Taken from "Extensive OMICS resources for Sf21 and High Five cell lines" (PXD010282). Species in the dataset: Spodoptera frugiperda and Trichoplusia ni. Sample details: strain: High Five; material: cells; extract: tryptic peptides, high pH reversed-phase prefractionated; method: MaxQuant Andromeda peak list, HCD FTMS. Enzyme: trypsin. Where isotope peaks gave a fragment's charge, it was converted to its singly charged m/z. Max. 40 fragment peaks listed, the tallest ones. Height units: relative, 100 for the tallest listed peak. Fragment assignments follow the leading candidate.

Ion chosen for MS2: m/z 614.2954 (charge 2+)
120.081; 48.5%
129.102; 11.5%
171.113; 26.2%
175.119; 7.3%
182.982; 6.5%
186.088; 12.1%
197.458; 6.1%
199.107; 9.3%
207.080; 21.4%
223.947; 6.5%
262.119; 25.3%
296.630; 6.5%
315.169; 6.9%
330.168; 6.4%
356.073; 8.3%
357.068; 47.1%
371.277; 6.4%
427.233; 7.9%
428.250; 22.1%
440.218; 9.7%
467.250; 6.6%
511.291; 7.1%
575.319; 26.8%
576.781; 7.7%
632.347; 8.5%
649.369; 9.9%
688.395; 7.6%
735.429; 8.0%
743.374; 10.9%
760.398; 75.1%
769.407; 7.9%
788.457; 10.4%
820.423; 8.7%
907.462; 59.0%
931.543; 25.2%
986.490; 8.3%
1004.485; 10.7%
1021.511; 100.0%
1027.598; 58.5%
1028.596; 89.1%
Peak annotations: 1021.511 b(9) | 760.398 b(7) | 907.462 b(8) | 120.081 immonium F | 575.319 b(5) | 262.119 internal FN | 428.250 b(4) | 207.080 y(2) | 186.088 internal GQ | 743.374 b(7)-NH3 | 1004.485 b(9)-NH3 | 632.347 b(6) | 576.781 b(10)++ | 315.169 b(3)
Leading candidate: KGELFGQFNMG
Confidence in the match: high
Mods: none; Elemental formula: C55H82N14O16S; Intensity explained: 51%; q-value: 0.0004; Specificity: one end was not made by the enzyme; Residues the ladder does not order: K1-E3